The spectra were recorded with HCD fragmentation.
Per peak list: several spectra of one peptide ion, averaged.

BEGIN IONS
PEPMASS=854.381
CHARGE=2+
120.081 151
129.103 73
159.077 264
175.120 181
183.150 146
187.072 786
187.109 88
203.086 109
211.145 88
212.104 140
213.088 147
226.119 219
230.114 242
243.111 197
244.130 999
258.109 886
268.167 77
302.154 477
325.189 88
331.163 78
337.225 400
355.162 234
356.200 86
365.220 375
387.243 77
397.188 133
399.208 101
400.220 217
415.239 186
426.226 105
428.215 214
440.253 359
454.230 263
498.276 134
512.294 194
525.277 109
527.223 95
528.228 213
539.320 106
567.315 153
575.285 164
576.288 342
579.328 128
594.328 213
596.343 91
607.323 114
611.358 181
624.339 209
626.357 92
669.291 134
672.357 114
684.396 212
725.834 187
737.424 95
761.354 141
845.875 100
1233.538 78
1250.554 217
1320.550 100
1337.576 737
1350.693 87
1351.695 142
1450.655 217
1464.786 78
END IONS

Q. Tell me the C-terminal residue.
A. Arginine [R].

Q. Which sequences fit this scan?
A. DAALS[+27.9949]C[+57.0215]DQFFVNHR [confident, 99%]

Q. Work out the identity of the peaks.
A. immonium F = 120.081, a2 = 159.077, y1 = 175.120, b2 = 187.072, a3 = 230.114, b3 = 258.109, y3 = 426.226, y10++ = 669.291, y5 = 672.357, y11++ = 725.834, y12++ = 761.354, prec-NH3++ = 845.875, y10-NH3 = 1320.550, y10 = 1337.576, y11 = 1450.655